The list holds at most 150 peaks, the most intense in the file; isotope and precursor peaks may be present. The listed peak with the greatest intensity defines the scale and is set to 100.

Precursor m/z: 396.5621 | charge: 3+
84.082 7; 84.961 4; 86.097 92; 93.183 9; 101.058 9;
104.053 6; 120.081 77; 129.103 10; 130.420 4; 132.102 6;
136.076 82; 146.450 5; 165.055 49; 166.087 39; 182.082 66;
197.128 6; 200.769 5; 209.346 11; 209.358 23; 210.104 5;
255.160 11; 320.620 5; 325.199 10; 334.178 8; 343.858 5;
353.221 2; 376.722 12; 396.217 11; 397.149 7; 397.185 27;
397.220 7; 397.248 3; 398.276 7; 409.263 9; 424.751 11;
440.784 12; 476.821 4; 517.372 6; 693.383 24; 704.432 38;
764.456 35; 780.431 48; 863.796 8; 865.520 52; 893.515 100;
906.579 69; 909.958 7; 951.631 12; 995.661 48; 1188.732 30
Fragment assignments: y1 +Y = 182.082 | b5++ = 334.178 | b6 +L = 780.431 | b7 +L = 893.515 | a7 = 865.520 | imm K-NH3 = 84.082 | imm L/I = 86.097 | imm M = 104.053 | imm Y = 136.076
First choice: KRNHMLLLY, 0.99
Modifications: none | Bonds covered: 4 of 8 | Order not shown by the fragments: K1-M5

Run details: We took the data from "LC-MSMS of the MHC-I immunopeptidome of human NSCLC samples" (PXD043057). Organism(s): Homo sapiens. Conditions of this sample: material: lung tumor tissue; clinical group: non-small cell lung carcinoma; extract: MHC class I immunoprecipitation (W6/32), eluted peptides. Digestion enzyme: none used. Acquired on orbitrap.